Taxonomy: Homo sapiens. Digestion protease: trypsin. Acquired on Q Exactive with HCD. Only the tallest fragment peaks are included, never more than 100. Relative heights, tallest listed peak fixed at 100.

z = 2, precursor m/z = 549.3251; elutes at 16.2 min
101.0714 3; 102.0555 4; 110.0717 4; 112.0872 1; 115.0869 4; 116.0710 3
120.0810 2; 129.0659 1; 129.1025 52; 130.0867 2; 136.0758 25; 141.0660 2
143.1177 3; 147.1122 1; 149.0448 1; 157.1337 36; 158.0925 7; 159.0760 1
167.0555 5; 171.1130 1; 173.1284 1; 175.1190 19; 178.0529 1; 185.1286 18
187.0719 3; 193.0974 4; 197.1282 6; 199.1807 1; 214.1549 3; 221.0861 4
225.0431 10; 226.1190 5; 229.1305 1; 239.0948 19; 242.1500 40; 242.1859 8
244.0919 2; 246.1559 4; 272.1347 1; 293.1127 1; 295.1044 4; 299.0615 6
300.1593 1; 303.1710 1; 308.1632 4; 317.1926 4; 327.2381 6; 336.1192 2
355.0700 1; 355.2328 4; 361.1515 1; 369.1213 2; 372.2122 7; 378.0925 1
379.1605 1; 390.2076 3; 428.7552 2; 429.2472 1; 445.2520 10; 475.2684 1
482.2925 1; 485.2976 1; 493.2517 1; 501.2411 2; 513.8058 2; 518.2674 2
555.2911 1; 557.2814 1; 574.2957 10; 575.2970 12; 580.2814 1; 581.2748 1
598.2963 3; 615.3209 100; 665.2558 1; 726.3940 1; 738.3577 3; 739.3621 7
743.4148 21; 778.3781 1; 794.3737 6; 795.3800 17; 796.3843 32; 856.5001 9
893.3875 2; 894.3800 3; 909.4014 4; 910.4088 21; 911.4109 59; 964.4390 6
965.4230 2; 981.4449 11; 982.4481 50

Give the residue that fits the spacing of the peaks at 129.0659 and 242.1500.
The residue matching the gap of 113.0841 is leucine or isoleucine (L/I), residue mass 113.0841.

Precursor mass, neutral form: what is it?
M = (m/z − 1.00728) × 2 = 1096.636 Da.

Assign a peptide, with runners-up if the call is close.
AGLLKPQTGGR
Match probability: 99%

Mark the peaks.
175.1190 [y1]; 390.2076 [y4]; 518.2674 [y5]; 615.3209 [y6]; 308.1632 [y6^2]; 743.4148 [y7]; 372.2122 [y7^2]; 856.5001 [y8]; 428.7552 [y8^2]; 485.2976 [y9^2]; 513.8058 [y10^2]; 129.0659 [b2]; 242.1500 [b3]; 355.2328 [b4]; 158.0925 [y1-17]; 272.1347 [y3-17]; 501.2411 [y5-17]; 598.2963 [y6-17]; 726.3940 [y7-17]; 101.0714 [a2]; 214.1549 [a3]; 327.2381 [a4]; 112.0872 [imm. R-17]

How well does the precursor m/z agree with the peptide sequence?
m/z (calc) = 549.3249; error = +0.3 ppm.

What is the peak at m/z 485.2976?
At m/z 485.2976: y9^2, corresponding to the last 9 residues (LLKPQTGGR), charge 2+.